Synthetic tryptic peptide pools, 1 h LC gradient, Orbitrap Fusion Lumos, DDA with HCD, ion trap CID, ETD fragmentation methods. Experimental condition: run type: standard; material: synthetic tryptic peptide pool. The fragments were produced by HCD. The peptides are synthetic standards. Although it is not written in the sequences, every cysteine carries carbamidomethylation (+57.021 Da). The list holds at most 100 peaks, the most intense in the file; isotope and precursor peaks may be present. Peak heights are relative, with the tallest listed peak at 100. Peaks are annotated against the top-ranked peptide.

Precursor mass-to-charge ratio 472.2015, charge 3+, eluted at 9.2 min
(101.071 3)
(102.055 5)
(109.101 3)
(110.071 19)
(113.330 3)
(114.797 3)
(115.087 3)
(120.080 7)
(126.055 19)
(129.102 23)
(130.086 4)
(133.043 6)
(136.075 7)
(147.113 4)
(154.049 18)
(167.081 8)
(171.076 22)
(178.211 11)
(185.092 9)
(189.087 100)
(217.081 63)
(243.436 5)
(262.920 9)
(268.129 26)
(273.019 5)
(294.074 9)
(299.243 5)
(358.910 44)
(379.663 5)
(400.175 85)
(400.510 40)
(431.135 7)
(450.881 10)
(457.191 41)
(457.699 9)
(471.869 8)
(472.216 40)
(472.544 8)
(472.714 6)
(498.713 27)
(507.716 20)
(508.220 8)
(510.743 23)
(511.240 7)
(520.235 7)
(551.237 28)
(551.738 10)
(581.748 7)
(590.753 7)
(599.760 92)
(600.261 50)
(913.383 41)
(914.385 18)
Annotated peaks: 294.074 = y2 +DC | 431.135 = y3 +H | 913.383 = y7 | 457.191 = y7++ | 507.716 = y8++ +T | 551.237 = y9++ +S | 599.760 = y10++ +P | 400.175 = y10+++ | 217.081 = b2 +SE | 498.713 = y8-H2O++ | 590.753 = y10-H2O++ | 189.087 = a2 | 167.081 = int. PS-H2O | 185.092 = int. PS | 101.071 = imm Q | 102.055 = imm E | 110.071 = imm H | 133.043 = imm C(cam) | 400.510 = y10+++ isotope | 457.699 = y7++ isotope | 508.220 = y8++ isotope | 551.738 = y9++ isotope | 600.261 = y10++ isotope | 914.385 = y7 isotope
ID: SEPSTPQEKHDC
Confidence: 99%
Matched intensity: 67%
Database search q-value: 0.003
Neutral mass: 1413.583 Da
Termini: one end was not made by the enzyme
Stretches of unproven order: S1-E2, P6-K9, D11-C12